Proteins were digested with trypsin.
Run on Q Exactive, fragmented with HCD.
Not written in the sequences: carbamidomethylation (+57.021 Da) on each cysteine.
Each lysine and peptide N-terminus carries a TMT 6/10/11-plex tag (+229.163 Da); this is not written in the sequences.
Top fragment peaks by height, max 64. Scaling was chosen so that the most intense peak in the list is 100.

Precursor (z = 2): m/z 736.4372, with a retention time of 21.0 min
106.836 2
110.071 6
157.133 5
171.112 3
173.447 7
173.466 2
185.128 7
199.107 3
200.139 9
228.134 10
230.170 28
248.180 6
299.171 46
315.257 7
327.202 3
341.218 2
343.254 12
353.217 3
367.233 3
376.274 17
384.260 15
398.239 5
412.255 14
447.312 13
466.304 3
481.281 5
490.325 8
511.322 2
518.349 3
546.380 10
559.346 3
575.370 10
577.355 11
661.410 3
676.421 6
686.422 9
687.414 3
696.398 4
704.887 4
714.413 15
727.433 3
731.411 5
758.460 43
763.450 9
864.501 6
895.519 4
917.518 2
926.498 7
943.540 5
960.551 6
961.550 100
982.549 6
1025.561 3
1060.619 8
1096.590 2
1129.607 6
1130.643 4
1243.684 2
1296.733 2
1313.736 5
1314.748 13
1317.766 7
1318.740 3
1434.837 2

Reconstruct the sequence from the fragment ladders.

The precursor, m/z 736.4372 with charge state 2+, has neutral mass 1470.860 Da.

y ions, from the C-terminus, starting at water plus a proton (19.018):
y1 376.274: +357.256 = K(+229.16)
y2 447.312: +71.038 = A
y3 546.380: +99.068 = V
y4 661.410: +115.030 = D
y5 758.460: +97.050 = P
y6 895.519: +137.059 = H
y7 982.549: +87.030 = S
Step from the last y ion to MH+: 489.32 = a gap consistent with F + L/I, after taking off the terminal +229.16

b series (read from the N-terminus; start 1.007, a proton):
b1 343.254: +342.247 = L/I with the terminal +229.16
b2 490.325: +147.071 = F
b3 577.355: +87.030 = S
b4 714.413: +137.058 = H
b6 926.498: +212.085 = a gap consistent with D + P
b7 1025.561: +99.063 = V
b8 1096.590: +71.029 = A
Difference between MH+ less water and the last b ion: 357.27 = K(+229.16)

Calculated mass 1470.860 Da; matched peptide IFSHPDVAK. The steps do not tell L from I, so the letters chosen there are not shown by the ladders.

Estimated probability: 0.99
Peak annotations:
376.274	y1
447.312	y2
546.380	y3
661.410	y4
758.460	y5
895.519	y6
982.549	y7
343.254	b1
490.325	b2
577.355	b3
714.413	b4
926.498	b6
1025.561	b7
1096.590	b8
559.346	b3-H2O
696.398	b4-H2O
315.257	a1
686.422	a4
727.433	parent-H2O^2
110.071	Imm-H
230.170	whole tag